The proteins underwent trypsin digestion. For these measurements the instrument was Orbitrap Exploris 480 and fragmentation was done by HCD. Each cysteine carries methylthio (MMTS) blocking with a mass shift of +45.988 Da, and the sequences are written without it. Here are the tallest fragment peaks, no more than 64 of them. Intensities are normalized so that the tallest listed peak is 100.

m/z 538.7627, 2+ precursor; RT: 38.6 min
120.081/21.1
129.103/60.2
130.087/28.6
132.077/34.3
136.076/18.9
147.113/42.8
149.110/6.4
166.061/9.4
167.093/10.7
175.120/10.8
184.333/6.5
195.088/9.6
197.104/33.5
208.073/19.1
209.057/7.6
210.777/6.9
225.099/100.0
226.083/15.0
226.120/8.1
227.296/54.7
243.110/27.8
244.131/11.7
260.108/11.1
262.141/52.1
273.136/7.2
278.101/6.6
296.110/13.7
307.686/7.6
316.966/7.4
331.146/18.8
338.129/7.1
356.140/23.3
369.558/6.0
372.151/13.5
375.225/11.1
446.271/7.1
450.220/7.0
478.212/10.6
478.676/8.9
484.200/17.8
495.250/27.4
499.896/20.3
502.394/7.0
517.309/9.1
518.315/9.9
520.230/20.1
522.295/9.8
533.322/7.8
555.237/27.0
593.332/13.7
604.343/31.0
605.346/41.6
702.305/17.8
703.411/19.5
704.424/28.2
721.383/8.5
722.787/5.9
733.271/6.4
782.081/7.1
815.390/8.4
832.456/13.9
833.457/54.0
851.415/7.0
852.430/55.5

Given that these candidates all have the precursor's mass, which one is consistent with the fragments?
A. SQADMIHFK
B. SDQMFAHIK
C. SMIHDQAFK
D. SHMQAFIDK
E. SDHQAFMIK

SHMQAFIDK, labeled D.

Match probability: 99%
Peak identities: imm(F) (120.081); y1-H2O (129.103); y1-NH3 (130.087); y1 (147.113); a2 (197.104); b2 (225.099); y2-H2O (244.131); int(MQ) (260.108); y2 (262.141); int(MQA) (331.146); b3-H2O (338.129); b3 (356.140); y3 (375.225); int(MQAF) (478.212); b4 (484.200); y8 2+ (495.250); y4 (522.295); b5 (555.237); y5 (593.332); b6 (702.305); b7 (815.390); y7 (852.430)